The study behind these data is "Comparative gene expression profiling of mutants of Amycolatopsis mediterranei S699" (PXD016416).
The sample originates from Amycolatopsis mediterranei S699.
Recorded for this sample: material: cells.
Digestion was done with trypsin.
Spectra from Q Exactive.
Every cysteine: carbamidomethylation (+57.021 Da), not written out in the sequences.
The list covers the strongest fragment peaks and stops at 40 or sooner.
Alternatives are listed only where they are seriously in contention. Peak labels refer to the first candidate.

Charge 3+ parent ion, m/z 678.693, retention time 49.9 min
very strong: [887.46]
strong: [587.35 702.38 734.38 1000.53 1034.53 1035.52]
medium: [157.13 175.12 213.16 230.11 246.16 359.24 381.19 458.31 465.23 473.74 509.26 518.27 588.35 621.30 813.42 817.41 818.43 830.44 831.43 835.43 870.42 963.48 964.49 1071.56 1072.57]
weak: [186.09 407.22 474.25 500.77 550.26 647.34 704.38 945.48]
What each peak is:
175.12: y1
246.16: y2
359.24: y3
458.31: y4
587.35: y5
702.38: y6
830.44: y7
887.46: y8
1000.53: y9
500.77: y9^2+
1071.56: y10
550.26: b5
621.30: b6
734.38: b7
835.43: b8
963.48: b9
1034.53: b10
813.42: y7-NH3
870.42: y8-NH3
817.41: b8-H2O
945.48: b9-H2O
473.74: b9-NH3^2+
509.26: b10-NH3^2+
186.09: internal GQ
213.16: internal VL
230.11: internal TQ
964.49: b9 isotope
Assignment: SPDLHAITQALGQDEVLAR (0.99)
Modifications: none | Formula: C87H144N26O30 | Calculated mass: 2033.0542 Da | Intensity explained: 78% | Backbone bonds with an ion: 14 of 18 | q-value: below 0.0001 | Protein: Glutamyl-tRNA synthetase (gltX, A0A9R0NXX6) | Protein positions: 529-547 | Organism: Amycolatopsis mediterranei | Residues the ladder does not order: S1-H5